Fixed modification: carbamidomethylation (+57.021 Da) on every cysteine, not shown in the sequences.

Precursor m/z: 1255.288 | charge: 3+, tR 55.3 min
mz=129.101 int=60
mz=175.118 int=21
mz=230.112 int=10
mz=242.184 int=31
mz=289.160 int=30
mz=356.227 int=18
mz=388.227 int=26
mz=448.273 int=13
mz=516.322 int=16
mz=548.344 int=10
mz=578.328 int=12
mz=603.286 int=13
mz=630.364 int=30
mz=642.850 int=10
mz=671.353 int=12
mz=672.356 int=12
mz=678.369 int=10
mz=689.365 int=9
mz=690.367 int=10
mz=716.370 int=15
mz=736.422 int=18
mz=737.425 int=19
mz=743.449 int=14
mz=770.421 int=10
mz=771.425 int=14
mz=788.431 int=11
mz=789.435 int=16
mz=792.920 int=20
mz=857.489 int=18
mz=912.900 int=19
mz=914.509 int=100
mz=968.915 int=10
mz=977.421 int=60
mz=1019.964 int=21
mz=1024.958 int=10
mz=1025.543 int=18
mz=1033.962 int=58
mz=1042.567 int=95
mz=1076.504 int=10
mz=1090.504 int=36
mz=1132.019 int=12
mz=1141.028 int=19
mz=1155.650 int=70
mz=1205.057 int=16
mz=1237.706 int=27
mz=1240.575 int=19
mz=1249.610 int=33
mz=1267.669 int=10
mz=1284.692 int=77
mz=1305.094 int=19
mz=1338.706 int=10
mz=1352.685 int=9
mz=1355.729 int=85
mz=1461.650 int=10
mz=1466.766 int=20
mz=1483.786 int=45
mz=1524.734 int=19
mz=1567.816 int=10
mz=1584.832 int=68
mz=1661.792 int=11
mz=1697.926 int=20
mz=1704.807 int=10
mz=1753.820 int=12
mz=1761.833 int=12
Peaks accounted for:
m/z 175.118: y1
m/z 230.112: internal TQ
m/z 242.184: b2
m/z 289.160: y2
m/z 356.227: b3
m/z 388.227: y3
m/z 516.322: y4
m/z 578.328: y10++
m/z 603.286: b5
m/z 630.364: y5
m/z 642.850: y11++
m/z 678.369: y12++
m/z 716.370: b6
m/z 743.449: y6
m/z 792.920: y14++
m/z 857.489: y7
m/z 912.900: b15++
m/z 914.509: y8
m/z 968.915: b16-NH3++
m/z 977.421: b16++
m/z 1024.958: b17-H2O++
m/z 1025.543: y9-NH3
m/z 1033.962: b17++
m/z 1042.567: y9
m/z 1090.504: b18++
m/z 1132.019: b19-H2O++
m/z 1141.028: b19++
m/z 1155.650: y10
m/z 1205.057: b20++
m/z 1240.575: b21++
m/z 1249.610: prec-NH3+++
m/z 1267.669: y11-NH3
m/z 1284.692: y11
m/z 1305.094: b22++
m/z 1338.706: y12-NH3
m/z 1355.729: y12
m/z 1461.650: b12
m/z 1466.766: y13-NH3
m/z 1483.786: y13
m/z 1524.734: y26++
m/z 1567.816: y14-NH3
m/z 1584.832: y14
m/z 1697.926: y15
m/z 1704.807: y29++
m/z 1761.833: y30++
Candidates: {"LKNSCISEEERDAYEELLTQAEIQGNINKVNR": 0.98}
Mods: only the fixed ones
Formula: C157H259N47O58S
Calculated mass: 3762.8483 Da
Bonds covered: 22 of 31
Residues whose order the peaks leave open: L1-K2, S4-C5, S7-D12, A13-E15

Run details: Derived from Homo sapiens. A draft map of the human proteome built by deep proteomic profiling of 30 histologically normal human samples: 17 adult tissues, 7 fetal tissues and 6 purified primary blood cell types. Each sample was fractionated at protein level (SDS-PAGE gel) or peptide level (basic reversed-phase), and each fraction was analysed by high-resolution LC-MS/MS on two Orbitrap instruments. Recorded for this sample: clinical group: histologically normal; time: fetal; material: liver; extract: basic reversed-phase peptide fractionation; method: basic reversed-phase fractionation, LTQ Orbitrap Elite; fraction: 04. The peptides come from proteins digested with trypsin. Fragmentation mode: HCD.